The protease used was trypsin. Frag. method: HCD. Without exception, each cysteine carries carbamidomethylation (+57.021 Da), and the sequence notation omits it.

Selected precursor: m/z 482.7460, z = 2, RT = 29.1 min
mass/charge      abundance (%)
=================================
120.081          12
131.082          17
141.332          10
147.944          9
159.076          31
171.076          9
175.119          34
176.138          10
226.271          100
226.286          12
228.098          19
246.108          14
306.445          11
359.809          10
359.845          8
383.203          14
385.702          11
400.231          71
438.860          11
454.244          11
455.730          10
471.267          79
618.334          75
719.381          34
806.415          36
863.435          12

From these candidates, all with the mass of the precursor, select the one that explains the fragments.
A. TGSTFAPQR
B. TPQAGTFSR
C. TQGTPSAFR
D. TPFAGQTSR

The answer is A.

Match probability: 99%
Peak assignments:
- 120.081: F immonium
- 131.082: a2+
- 159.076: b2+
- 175.119: y1+
- 228.098: b3-H2O+
- 246.108: b3+
- 383.203: y3-NH3+
- 400.231: y3+
- 454.244: y4-NH3+
- 471.267: y4+
- 618.334: y5+
- 719.381: y6+
- 806.415: y7+
- 863.435: y8+